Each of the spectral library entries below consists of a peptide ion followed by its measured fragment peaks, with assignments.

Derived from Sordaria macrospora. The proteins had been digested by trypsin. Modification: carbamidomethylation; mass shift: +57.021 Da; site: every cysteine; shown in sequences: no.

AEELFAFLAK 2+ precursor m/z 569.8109
84.0439  9.0 = Imm-E-H2O
84.0811  13.7 = Imm-K-NH3
84.2461  2.5
86.0967  71.9 = Imm-L/I
102.0553  41.5 = Imm-E
110.0716  4.1
111.3091  2.6
120.0810  47.0 = Imm-F
126.4698  6.8
126.4900  3.8
128.0721  2.9
129.1025  25.7 = y1-H2O
130.0862  8.3 = y1-NH3
136.0757  10.7
143.1181  14.2
147.1128  29.4 = y1
155.0815  24.4
156.6288  2.8
159.0766  2.9
171.1135  6.7
173.0921  100.0 = a2
183.1497  14.5
191.1182  3.0 = internal-FA-CO
197.1276  5.1
199.1082  2.7
201.0868  95.6 = b2
201.1217  4.0 = y2-NH3
211.1435  12.5
216.1342  6.4
216.4473  3.0
218.1496  14.4 = y2
219.1131  10.6 = internal-FA
234.1439  29.8
243.1353  4.8 = internal-EL
248.7391  2.7
259.0915  3.8 = internal-EE
261.1588  7.7 = internal-LF
301.7905  14.0
330.1302  29.1 = b3
331.2349  21.6 = y3
332.1951  18.5 = internal-LFA
333.2123  6.1
366.1810  15.0 = internal-FAF
372.1895  5.9
403.2332  4.4 = internal-AFLA
429.2697  10.0
443.2210  6.7 = b4
459.2633  7.2
461.2383  6.6 = internal-ELFA
478.3017  26.5 = y4
479.2657  5.0 = internal-LFAF
513.2653  21.9
530.2963  37.8
549.3425  34.1 = y5
550.2998  6.3
560.8033  8.7 = prec-H2O++
608.3054  5.2
624.3571  5.2
677.3639  19.9
696.4124  65.5 = y6
806.4000  26.0
809.4866  36.6 = y7
827.4294  6.8
938.5377  31.2 = y8
Certainty: firm, 99%

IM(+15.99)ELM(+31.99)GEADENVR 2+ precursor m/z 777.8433
126.4599  1.8
136.0426  1.6
169.1330  7.3
175.1188  9.4 = y1
180.1019  60.2
197.1283  18.0 = b2-CH4SO
198.1387  1.7
244.0998  8.0
249.0906  3.0 = internal-M(+15.99)E-CO
249.1263  1.2 = internal-LM(+31.99)-CO
259.0741  1.7 = internal-M(+15.99)E-H2O
261.1268  44.3 = b2
274.1866  4.2 = y2
277.0852  15.5 = internal-M(+15.99)E
277.1208  9.6 = internal-LM(+31.99)
293.0780  1.2
301.7921  1.4
301.8331  1.5
326.1703  9.7 = b3-CH4SO
350.1012  1.7 = internal-M(+31.99)GE
362.1764  1.2 = a3
372.1599  5.4 = b3-H2O
388.1532  6.1 = internal-ELM(+31.99)-H2O
388.2296  10.0 = y3
390.1685  44.7 = b3
406.1618  7.5 = internal-ELM(+31.99)
418.1636  1.8
439.2534  2.1 = b4-CH4SO
445.1775  1.1
475.2584  3.7 = a4
489.2007  5.0
499.2640  1.2 = y4-H2O
503.2523  5.7 = b4
517.2706  27.2 = y4
553.2009  8.8 = internal-M(+15.99)ELM(+31.99)
574.2177  1.1
602.2871  2.3 = b5-CH4SO
632.2982  16.0 = y5
666.2856  1.7 = b5
689.2983  1.7 = y12-CH4SO++
703.3375  37.2 = y6
704.3303  1.8
721.2939  4.0 = y12++
736.8358  4.6
739.2598  1.9
745.8452  13.5 = prec-CH4SO++
814.3667  1.3 = y7-H2O
832.3828  11.7 = y7
871.3973  1.4 = y8-H2O
889.4006  80.9 = y8
910.6732  1.4
972.4250  2.1
978.5616  1.4
1036.4366  6.5
1052.4314  100.0 = y9
1147.5286  1.5
1149.5038  1.3
1165.5146  53.2 = y10
1276.5474  13.2 = y11-H2O
1277.5270  2.5 = y11-NH3
1294.5588  92.9 = y11
1295.5334  7.1
1377.5850  2.2 = y12-CH4SO
1441.5890  2.3 = y12
Certainty: good, 90%

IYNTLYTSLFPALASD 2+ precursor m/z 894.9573
131.0819  8.7 = internal-AS-CO
134.0446  10.1 = y1
136.0755  14.6 = Imm-Y
141.1021  10.7 = internal-PA-CO
157.1335  4.4 = internal-AL-CO
159.0767  23.2 = internal-AS
169.0971  50.0 = internal-PA
185.1286  10.0 = internal-AL
203.0668  11.5 = y2-H2O
216.0977  9.9 = internal-NT
221.0765  51.7 = y2
249.1596  17.2 = a2
272.1598  6.7 = internal-LAS
274.1032  8.6 = y3-H2O
277.1538  18.3 = b2
278.1123  7.2 = internal-YN
282.1811  67.2 = internal-PAL
284.1599  6.5
292.1125  11.5 = y3
311.1698  6.7 = internal-NTL-H2O
316.1673  14.1 = internal-FPA
325.2228  11.1
329.1828  9.0 = internal-NTL
353.2178  37.7 = internal-PALA
361.1488  13.5 = internal-YNT-H2O
379.1602  9.5 = internal-YNT
387.1907  7.5 = y4-H2O
391.1979  5.4 = b3
401.2519  3.9
405.1956  7.2 = y4
429.2502  7.7 = internal-LFPA
440.2484  11.9 = internal-PALAS
447.2231  13.4
474.2351  17.7 = b4-H2O
475.2287  9.2
492.2431  22.2 = b4
500.2876  9.9
555.2767  17.7 = y6-H2O
560.3057  6.7
573.2878  100.0 = y6
587.3215  11.6 = b5-H2O
588.3096  9.9 = b5-NH3
605.3282  12.4 = b5
656.3279  7.3
720.3574  34.4 = y7
751.3715  12.6 = b6-NH3
757.3845  4.5
768.3850  4.4 = b6
769.4016  7.3
852.4239  5.7 = b7-NH3
921.4454  12.1
938.4630  4.1 = b8-H2O
939.4526  10.7 = b8-NH3
1034.5282  13.4
1051.5337  8.1 = b9-H2O
1052.5405  20.7 = b9-NH3
1069.5490  6.2 = b9
1086.5356  4.0
1181.6021  4.6
1198.5930  4.6 = b10-H2O
1199.6179  14.0
1200.6005  5.5
1216.6102  11.7 = b10
1385.6783  4.3
Certainty: firm, 99%

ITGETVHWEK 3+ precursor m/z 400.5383
84.0440  7.4 = Imm-E-H2O
84.0810  19.5 = Imm-K-NH3
86.0966  100.0 = Imm-L/I
102.0551  11.3 = Imm-E
110.0714  7.3 = Imm-H
120.0809  3.4
129.1021  28.1 = y1-H2O
131.0814  7.0 = internal-TG-CO
141.0659  5.7 = internal-TG-H2O
143.1176  8.6
147.1125  20.9 = y1
152.1076  2.2
155.0811  6.4
159.0766  20.0 = internal-TG
159.0911  2.4 = Imm-W
171.1136  2.8
173.1284  3.5
175.1194  2.3
183.0765  1.8
187.0714  9.6 = internal-GE
187.1438  11.2 = a2
191.1182  1.8
197.1293  2.4 = b2-H2O
215.1387  7.7 = b2
258.1442  3.3 = y2-H2O
259.1644  15.4
260.1982  3.1
270.1079  4.9 = internal-TGE-H2O
276.1564  2.8 = y2
283.2371  9.8
288.1183  8.1 = internal-TGE
296.1512  2.3 = internal-HW-CO
324.1457  7.7 = internal-HW
338.1826  4.4 = internal-TVH
371.1585  2.8
440.3019  3.0
453.1905  2.9 = internal-HWE
455.7226  3.6 = y7-H2O++
462.2352  15.5 = y3
478.2506  3.5
484.2358  2.8 = b5-H2O
493.2394  8.7 = y8++
515.2703  3.1
523.3378  5.0
524.2526  4.9
534.7604  2.9 = y9-H2O++
541.3464  11.1
543.7651  7.1 = y9++
570.2504  1.7
581.2879  2.5 = y4-H2O
599.2925  23.7 = y4
625.3016  3.3
626.4337  8.8
653.3093  4.6
654.4291  6.8
698.3582  9.2 = y5
782.5254  3.7
799.4091  20.1 = y6
839.3793  2.8
844.4140  4.7
928.4445  6.0 = y7
940.4177  2.6
985.4774  6.3 = y8
1198.6360  6.1
Certainty: firm, 99%

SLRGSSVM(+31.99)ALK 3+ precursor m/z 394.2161
82.7881  5.0
84.0446  5.0
84.0813  31.7 = Imm-K-NH3
86.0967  73.2 = Imm-L/I
86.8938  3.8
87.0558  4.3
110.0714  31.2
112.2793  4.8
117.2196  3.4
120.0808  26.3
126.3988  3.7
126.4220  5.6
126.4449  6.7
126.4632  5.4
129.1023  43.7 = y1-H2O
130.0860  25.5 = y1-NH3
136.0431  10.1
136.3493  4.0
143.1176  3.6
147.1126  32.4 = y1
173.1281  21.3 = a2
175.1185  5.2
186.1232  5.0
198.4630  6.4
198.4824  4.3
207.0798  7.2 = internal-M(+31.99)A-CO
209.1013  4.6
235.0749  43.9 = internal-M(+31.99)A
237.1364  6.2
242.1862  3.9 = y2-H2O
260.1967  19.1 = y2
272.1725  7.8
330.1954  8.1
331.2332  11.1 = y3
334.1448  4.8 = internal-VM(+31.99)A
369.2235  6.5
404.7713  5.5
428.2232  11.6
471.7455  5.1
494.2639  100.0 = y4
540.2570  8.7
547.3038  6.3 = y10++
560.3076  26.1
570.2943  43.1 = b6-H2O
588.3092  69.8 = b6
593.3269  22.0 = y5
659.3732  10.0
687.3752  26.0 = b7
834.3969  6.8
968.5161  7.8
Certainty: good, 90%

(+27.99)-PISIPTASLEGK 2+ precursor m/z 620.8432
86.0934  7.0
98.0604  3.7 = a1
120.0807  1.4
126.0552  5.9 = b1
129.1021  1.2 = y1-H2O
147.1122  1.5 = y1
173.1285  1.8
186.1234  1.1 = y2-H2O
187.1076  2.2 = y2-NH3
199.1078  1.5 = internal-PT
204.1343  3.2 = y2
211.1437  28.4 = a2
239.1389  16.0 = b2
252.1341  2.3 = internal-PTA-H2O
270.1438  2.4 = internal-PTA
290.1496  1.4
298.1766  2.2 = a3
301.1862  1.3
308.1601  92.3 = b3-H2O
315.1652  2.6 = y3-H2O
326.1713  15.0 = b3
333.1752  4.3 = y3
339.1651  1.6
357.1781  3.2 = internal-PTAS
393.2491  2.7
401.7194  3.9 = y8++
421.2445  10.8 = b4-H2O
434.2414  2.2
442.2647  2.0
446.2599  3.6 = y4
452.2526  2.5
470.2610  2.2 = internal-PTASL
513.7961  2.1
533.2928  5.1 = y5
563.2819  1.3
571.3058  1.4
581.2893  2.9
599.3052  7.1 = internal-PTASLE
604.3290  5.1 = y6
638.3121  1.2
656.3254  1.5
674.3380  1.9
705.3803  3.9 = y7
715.3645  1.8
784.4213  5.0 = y8-H2O
802.4308  100.0 = y8
814.4993  1.5
915.5198  3.3 = y9
929.5296  1.9
1002.5496  6.6 = y10
Certainty: good, 90%